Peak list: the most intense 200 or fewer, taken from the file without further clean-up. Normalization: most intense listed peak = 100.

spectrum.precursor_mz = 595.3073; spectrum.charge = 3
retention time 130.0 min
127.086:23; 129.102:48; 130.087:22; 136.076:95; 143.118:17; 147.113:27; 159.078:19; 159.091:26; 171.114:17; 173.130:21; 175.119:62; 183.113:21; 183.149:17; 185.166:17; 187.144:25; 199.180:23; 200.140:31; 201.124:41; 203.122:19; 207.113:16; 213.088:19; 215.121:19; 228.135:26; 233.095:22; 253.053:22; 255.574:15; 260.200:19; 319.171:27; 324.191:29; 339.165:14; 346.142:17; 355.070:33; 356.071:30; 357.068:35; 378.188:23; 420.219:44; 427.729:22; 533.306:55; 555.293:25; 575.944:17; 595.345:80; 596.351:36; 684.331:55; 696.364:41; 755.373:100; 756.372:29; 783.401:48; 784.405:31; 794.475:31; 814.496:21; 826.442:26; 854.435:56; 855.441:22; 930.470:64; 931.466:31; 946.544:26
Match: RDSPVEAVFSYLTGSR
Estimated probability: 0.99
Formula: C78H122N22O26
Calculated monoisotopic mass: 1782.8901 Da
Mass error: +5.6 ppm
Matched intensity: 51%
Backbone bonds with an ion: 10 of 15
Protein: Nuclear pore complex protein Nup98-Nup96 (Nup98, Q6PFD9)
Organism: Mus musculus
Observed mass: 1782.900 Da
Residues whose order the peaks leave open: R1-V5, G14-S15
Labelled peaks:
  136.076 imm(Y)
  143.118 int AV-CO
  159.078 int TG
  171.114 int AV
  175.119 y(1)
  319.171 y(3)
  378.188 b(7)++
  420.219 y(4)
  427.729 b(8)++
  533.306 y(5)
  555.293 b(5)
  684.331 b(6)
  696.364 y(6)
  755.373 b(7)
  756.372 b(7) M+1
  783.401 y(7)
  784.405 y(7) M+1
  826.442 a(8)
  854.435 b(8)
  855.441 b(8) M+1
  930.470 y(8)
  931.466 y(8) M+1

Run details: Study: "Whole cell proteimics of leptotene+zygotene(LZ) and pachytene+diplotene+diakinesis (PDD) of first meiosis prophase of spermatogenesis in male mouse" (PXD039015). In terms of species, the sample is from Mus musculus. Proteins were cut into peptides with trypsin. Fragment spectra were generated by HCD and measured on Q Exactive Plus.